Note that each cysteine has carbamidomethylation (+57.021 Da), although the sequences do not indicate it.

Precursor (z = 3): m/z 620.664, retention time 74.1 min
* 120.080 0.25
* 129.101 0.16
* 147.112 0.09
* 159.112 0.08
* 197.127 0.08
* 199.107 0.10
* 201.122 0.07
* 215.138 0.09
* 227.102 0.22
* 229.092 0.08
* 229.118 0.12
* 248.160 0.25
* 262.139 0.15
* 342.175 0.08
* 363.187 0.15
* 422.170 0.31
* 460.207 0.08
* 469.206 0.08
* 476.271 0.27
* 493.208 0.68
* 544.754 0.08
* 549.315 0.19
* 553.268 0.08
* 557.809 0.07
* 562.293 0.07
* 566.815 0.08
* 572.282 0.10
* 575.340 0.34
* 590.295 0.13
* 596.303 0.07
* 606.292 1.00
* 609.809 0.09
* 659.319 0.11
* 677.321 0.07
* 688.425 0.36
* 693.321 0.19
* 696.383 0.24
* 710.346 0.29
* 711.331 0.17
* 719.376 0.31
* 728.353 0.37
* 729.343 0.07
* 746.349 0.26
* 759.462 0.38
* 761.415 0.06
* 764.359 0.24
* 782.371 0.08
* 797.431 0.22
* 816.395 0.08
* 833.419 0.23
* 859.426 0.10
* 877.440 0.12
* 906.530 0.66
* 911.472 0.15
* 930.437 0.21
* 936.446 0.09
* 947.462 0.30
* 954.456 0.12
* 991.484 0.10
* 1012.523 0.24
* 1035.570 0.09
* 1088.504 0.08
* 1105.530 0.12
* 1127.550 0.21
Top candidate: ELKENNPEFALVLDTK (99%)
Mods: none | Molecular formula: C83H134N20O28 | Calculated mass: 1858.9676 Da | Matched intensity: 36% | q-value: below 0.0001 | Protein: Cadmium/zinc-transporting ATPase hma1 (KIW84_042571, A0A9D4XBI5) | Location: 233-248 | Species: Pisum sativum | Stretches of unproven order: E1-N6
Assignments:
  906.530 y8+
  759.462 y7+
  728.353 b6+
  688.425 y6+
  575.340 y5+
  710.346 b6-H2O+
  476.271 y4+
  120.080 F immonium
  248.160 y2+
  711.331 b6-NH3+
  129.101 y1-H2O+
  363.187 y3+
  954.456 b8+
  147.112 y1+
  215.138 a2+
  936.446 b8-H2O+
  1035.570 y9+
  566.815 y10++
  557.809 y10-H2O++
  596.303 b5-H2O+
Apparently also in the isolation window: IDTNTFFQVR (2+, m/z 620.82): b2+ 229.118, y4+ 549.315, y5+ 696.383, y6+ 797.431, y7+ 911.472, y8+ 1012.523, y9+ 1127.550

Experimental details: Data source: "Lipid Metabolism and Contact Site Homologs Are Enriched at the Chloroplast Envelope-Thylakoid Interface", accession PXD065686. The sample originates from Lathyrus oleraceus. The proteins underwent trypsin digestion. Mass spectrometer: Orbitrap Eclipse.